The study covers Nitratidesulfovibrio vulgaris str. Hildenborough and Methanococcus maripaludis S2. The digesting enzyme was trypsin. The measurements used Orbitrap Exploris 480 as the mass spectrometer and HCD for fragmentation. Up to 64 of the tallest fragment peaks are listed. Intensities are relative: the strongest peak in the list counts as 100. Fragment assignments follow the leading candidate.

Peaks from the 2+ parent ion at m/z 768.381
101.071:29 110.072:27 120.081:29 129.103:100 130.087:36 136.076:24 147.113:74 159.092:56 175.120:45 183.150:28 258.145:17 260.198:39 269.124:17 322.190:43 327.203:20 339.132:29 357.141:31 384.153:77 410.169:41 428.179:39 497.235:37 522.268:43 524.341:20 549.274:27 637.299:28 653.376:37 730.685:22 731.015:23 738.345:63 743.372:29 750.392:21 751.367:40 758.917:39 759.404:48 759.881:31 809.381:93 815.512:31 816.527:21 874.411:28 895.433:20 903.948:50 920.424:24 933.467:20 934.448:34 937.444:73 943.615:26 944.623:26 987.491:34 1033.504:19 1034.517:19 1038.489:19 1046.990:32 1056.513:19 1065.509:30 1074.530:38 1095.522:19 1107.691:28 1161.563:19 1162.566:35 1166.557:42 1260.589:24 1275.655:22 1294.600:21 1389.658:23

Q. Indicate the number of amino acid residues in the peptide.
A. 13 residues in total.

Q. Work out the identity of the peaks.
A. 147.113 y1, 549.274 y4, 743.372 b7, 874.411 b8, 987.491 b9, 1074.530 b10, 1389.658 b12, 129.103 y1-H2O, 130.087 y1-NH3, 258.145 y2-H2O, 1056.513 b10-H2O, 759.881 precursor-NH3^2, 159.092 imm W

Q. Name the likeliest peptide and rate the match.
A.
1. RIAETGDMISWEK, probability 99%